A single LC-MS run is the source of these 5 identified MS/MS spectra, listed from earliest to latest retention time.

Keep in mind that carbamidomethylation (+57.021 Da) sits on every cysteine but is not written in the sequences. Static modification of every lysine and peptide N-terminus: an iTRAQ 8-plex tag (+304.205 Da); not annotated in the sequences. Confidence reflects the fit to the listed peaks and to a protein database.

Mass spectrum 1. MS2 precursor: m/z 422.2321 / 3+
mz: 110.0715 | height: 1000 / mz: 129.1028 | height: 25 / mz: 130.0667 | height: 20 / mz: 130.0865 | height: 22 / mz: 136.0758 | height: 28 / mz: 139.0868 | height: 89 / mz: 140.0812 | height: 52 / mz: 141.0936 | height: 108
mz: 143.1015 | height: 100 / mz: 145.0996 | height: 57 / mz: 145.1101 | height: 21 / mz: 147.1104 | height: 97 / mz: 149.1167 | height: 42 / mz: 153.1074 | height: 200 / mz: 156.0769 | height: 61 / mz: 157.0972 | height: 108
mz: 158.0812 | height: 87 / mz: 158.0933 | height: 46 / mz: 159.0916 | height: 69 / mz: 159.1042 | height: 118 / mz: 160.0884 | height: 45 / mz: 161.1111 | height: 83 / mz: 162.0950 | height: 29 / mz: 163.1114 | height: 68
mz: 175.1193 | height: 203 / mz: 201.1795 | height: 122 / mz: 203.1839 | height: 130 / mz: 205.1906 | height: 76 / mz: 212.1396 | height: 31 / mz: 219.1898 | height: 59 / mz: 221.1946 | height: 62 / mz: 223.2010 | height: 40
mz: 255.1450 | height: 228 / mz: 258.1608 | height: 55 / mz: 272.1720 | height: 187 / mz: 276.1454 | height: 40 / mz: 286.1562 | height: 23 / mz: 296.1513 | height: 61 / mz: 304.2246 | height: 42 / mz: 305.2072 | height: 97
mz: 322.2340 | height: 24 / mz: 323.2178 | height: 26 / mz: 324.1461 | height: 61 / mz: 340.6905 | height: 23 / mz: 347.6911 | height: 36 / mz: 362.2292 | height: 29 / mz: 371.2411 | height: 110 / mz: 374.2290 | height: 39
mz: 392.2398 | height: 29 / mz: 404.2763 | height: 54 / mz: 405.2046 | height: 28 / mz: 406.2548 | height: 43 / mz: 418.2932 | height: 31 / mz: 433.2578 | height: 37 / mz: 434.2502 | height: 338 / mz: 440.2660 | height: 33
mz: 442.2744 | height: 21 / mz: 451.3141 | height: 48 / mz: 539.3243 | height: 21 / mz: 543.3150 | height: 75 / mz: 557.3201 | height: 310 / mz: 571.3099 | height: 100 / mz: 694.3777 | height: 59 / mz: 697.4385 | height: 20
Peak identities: 175.12 y1 +R, 272.17 y2 +P, 371.24 y3 +V, 557.32 y4 +W, 694.38 y5 +H, 347.69 y5++, 434.25 b1 +E, 571.31 b2 +H, 286.16 b2++, 158.09 y1-NH3, 255.15 y2-NH3, 406.25 a1, 543.32 a2, 296.15 internal HW-CO, 324.15 internal HW, 110.07 imm H, 159.09 imm W
Peptide: EHHWVPR
Est. probability: 99%
PTMs: only the fixed ones; Monoisotopic mass: 1263.6779 Da; Error: -2.7 ppm; Share of listed intensity explained: 52%; Bond coverage: 6 of 6; From protein: Eukaryotic translation initiation factor 4 gamma 2 (EIF4G2, A0A8D1ZNP1)

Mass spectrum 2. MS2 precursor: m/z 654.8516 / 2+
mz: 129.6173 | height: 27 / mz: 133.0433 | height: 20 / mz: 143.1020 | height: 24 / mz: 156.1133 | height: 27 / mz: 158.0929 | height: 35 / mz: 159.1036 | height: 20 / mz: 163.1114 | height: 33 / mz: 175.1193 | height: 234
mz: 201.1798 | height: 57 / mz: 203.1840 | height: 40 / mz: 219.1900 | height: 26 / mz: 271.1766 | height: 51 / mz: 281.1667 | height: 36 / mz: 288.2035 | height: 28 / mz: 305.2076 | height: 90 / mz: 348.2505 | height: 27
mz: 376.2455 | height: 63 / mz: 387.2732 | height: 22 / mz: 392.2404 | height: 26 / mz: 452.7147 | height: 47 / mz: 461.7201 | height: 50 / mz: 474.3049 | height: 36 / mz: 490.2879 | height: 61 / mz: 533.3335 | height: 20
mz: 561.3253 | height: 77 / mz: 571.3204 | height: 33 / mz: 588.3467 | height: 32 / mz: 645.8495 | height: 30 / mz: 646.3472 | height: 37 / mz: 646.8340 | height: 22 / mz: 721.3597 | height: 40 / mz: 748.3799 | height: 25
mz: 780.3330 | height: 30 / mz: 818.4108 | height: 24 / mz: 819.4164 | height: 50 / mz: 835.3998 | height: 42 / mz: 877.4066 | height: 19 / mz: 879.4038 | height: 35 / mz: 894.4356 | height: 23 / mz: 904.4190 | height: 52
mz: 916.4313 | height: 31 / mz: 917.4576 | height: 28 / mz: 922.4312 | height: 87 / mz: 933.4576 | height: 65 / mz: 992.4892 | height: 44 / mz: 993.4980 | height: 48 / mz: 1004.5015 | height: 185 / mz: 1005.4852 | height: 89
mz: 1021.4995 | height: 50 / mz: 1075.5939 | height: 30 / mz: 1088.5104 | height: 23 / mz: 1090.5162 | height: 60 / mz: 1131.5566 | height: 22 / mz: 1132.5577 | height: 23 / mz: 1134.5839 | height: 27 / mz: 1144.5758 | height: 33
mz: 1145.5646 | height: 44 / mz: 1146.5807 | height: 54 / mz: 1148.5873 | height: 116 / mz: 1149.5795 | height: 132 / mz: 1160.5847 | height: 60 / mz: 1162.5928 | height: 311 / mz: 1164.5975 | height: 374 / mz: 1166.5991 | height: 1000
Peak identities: 175.12 y1 +R, 288.20 y2 +I, 387.27 y3 +V, 474.30 y4 +S, 588.35 y5 +N, 748.38 y6 +C, 819.42 y7 +A, 933.46 y8 +N, 376.25 b1 +A, 490.29 b2 +N, 561.33 b3 +A, 721.36 b4 +C, 835.40 b5 +N, 922.43 b6 +S, 1021.50 b7 +V, 1134.58 b8 +I, 158.09 y1-NH3, 271.18 y2-NH3, 571.32 y5-NH3, 916.43 y8-NH3, 904.42 b6-H2O, 348.25 a1, 533.33 a3, 894.44 a6, 645.85 precursor-H2O++, 646.35 precursor-NH3++, 133.04 imm C(cam)
Peptide: ANACNSVIR
Est. probability: 99%
PTMs: only the fixed ones; Monoisotopic mass: 1307.6923 Da; Error: -2.8 ppm; Share of listed intensity explained: 28%; Bond coverage: 8 of 8

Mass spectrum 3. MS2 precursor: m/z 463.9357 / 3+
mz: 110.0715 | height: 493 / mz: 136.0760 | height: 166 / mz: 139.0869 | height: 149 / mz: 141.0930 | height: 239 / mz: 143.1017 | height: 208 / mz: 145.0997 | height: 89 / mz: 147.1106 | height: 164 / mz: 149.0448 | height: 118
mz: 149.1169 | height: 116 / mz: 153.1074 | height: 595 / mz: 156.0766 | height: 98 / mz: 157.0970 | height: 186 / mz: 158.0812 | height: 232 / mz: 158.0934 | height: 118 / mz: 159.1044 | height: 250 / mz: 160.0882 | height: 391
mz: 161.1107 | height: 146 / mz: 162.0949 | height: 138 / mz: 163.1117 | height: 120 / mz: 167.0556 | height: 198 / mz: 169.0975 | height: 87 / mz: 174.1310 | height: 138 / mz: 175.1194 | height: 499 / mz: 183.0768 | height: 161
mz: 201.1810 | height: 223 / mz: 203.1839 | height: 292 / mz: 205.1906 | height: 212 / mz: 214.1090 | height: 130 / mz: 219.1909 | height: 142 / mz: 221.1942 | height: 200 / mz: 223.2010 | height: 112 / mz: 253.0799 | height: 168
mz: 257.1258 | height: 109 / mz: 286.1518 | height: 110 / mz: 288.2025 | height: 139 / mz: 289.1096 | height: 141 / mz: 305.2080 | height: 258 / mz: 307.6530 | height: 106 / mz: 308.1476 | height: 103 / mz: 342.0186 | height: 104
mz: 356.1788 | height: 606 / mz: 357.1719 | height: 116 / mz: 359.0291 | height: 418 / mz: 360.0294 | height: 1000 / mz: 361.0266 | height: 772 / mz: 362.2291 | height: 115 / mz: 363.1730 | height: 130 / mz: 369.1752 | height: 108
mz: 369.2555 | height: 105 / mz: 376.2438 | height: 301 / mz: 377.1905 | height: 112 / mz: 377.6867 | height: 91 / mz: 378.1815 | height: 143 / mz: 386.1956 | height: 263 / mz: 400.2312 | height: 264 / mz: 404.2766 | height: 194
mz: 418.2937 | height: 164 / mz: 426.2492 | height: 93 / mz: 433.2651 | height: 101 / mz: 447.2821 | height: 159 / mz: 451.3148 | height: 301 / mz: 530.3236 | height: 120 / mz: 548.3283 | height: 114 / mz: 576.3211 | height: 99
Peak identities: 175.12 y1 +R, 400.23 y4 +PAG, 376.24 b1 +A, 447.28 b2 +A, 548.33 b3 +T, 158.09 y1-NH3, 286.15 y3-NH3, 530.32 b3-H2O, 305.21 cleaved tag
Peptide: AATVTLEPAGR
Est. probability: 90%
PTMs: only the fixed ones; Monoisotopic mass: 1388.7930 Da; Error: -5.6 ppm; Share of listed intensity explained: 14%; Bond coverage: 5 of 10

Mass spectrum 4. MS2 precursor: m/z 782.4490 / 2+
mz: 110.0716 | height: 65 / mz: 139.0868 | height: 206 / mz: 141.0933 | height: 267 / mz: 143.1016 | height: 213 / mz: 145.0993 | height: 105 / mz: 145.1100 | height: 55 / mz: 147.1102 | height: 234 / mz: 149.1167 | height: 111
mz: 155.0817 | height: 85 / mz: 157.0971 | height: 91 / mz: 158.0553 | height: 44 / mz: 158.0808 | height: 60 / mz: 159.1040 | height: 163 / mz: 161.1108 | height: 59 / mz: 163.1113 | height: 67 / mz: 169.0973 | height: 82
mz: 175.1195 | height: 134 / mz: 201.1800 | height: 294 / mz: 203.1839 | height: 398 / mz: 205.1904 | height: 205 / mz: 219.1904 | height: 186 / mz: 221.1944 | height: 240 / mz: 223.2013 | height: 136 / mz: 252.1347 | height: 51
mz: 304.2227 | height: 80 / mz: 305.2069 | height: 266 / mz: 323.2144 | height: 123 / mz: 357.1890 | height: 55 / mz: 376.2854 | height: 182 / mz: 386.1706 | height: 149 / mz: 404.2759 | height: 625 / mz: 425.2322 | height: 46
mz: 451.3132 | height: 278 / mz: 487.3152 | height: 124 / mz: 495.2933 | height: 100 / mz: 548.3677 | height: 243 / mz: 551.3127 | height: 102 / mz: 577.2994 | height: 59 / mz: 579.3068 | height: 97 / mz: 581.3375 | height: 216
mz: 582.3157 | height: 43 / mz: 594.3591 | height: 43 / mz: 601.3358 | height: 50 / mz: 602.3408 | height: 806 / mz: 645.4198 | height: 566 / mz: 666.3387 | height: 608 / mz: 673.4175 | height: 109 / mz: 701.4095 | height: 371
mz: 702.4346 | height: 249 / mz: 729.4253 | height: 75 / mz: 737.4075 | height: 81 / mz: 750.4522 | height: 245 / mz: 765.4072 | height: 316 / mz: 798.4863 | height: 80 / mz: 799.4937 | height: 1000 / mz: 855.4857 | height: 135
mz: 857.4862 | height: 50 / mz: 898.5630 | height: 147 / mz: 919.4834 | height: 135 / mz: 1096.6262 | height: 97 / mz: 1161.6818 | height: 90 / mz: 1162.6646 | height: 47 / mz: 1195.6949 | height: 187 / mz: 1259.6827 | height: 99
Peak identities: 451.31 y1 +K, 548.37 y2 +P, 645.42 y3 +P, 702.43 y4 +G, 799.49 y5 +P, 898.56 y6 +V, 404.28 b1 +V, 551.31 b2 +M(+15.99), 666.34 b3 +D, 765.41 b4 +V, 919.48 b6 +PG, 1096.63 y8-CH4SO, 487.32 b2-CH4SO, 602.34 b3-CH4SO, 701.41 b4-CH4SO, 855.49 b6-CH4SO, 376.29 a1, 737.41 a4, 750.45 precursor-CH4SO++, 252.13 internal PGP
Peptide: VM(+15.99)DVPGPPK
Est. probability: 99%
PTMs: oxidation on M2; Monoisotopic mass: 1562.8952 Da; Error: -7.5 ppm; Share of listed intensity explained: 53%; Bond coverage: 8 of 8

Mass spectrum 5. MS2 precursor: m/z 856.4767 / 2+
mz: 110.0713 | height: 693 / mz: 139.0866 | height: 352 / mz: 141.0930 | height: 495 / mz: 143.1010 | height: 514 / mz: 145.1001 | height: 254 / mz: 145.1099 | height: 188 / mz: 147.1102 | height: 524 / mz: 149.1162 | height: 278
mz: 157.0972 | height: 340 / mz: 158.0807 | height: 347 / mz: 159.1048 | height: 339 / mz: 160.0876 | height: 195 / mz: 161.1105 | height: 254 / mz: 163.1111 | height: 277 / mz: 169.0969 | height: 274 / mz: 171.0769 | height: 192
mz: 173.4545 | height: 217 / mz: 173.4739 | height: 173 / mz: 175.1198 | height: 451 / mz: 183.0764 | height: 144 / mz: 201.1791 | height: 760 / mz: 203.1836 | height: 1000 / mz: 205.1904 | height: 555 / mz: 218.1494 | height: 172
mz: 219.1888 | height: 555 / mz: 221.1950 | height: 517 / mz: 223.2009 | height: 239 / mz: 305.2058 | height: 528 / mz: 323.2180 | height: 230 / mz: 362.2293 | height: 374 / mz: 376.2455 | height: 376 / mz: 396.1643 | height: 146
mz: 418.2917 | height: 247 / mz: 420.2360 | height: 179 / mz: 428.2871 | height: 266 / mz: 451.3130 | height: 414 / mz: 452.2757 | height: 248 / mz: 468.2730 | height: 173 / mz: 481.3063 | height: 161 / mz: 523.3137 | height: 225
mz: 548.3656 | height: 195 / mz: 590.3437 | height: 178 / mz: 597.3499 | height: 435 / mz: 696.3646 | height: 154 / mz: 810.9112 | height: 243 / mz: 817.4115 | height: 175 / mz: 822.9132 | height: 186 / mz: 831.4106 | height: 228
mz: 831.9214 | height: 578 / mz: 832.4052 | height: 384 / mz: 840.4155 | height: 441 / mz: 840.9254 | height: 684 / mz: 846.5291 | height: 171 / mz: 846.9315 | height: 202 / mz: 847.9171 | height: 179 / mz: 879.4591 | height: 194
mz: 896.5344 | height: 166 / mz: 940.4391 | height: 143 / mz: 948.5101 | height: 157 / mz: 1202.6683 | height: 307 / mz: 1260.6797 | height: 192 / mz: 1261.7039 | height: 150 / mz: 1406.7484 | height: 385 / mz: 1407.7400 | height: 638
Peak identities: 175.12 y1 +R, 597.35 y5, 948.51 y8 +HVD, 1260.68 y11 +ALQ, 452.28 b1 +F, 523.31 b2 +A, 1406.75 b10-H2O, 1407.74 b10-NH3, 110.07 imm H
Peptide: FALQHVDTHALR
Est. probability: 90%
PTMs: only the fixed ones; Monoisotopic mass: 1710.9472 Da; Error: -4.9 ppm; Share of listed intensity explained: 17%; Bond coverage: 5 of 11

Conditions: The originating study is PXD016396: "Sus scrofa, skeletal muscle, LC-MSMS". The sample is from Sus scrofa domesticus. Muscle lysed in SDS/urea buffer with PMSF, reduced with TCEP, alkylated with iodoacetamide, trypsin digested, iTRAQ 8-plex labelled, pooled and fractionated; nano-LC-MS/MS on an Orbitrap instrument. Sample conditions: run type: fraction series; strain: Duroc x Landrace x Large White crossbred; material: longissimus dorsi skeletal muscle; multiplexed diets: control (1.31% lysine), lysine deficiency (0.83% lysine), lysine rescue, pooled reference; fraction: 14. Digestion of the proteins employed trypsin. MS/MS on Orbitrap Fusion, fragmentation by HCD.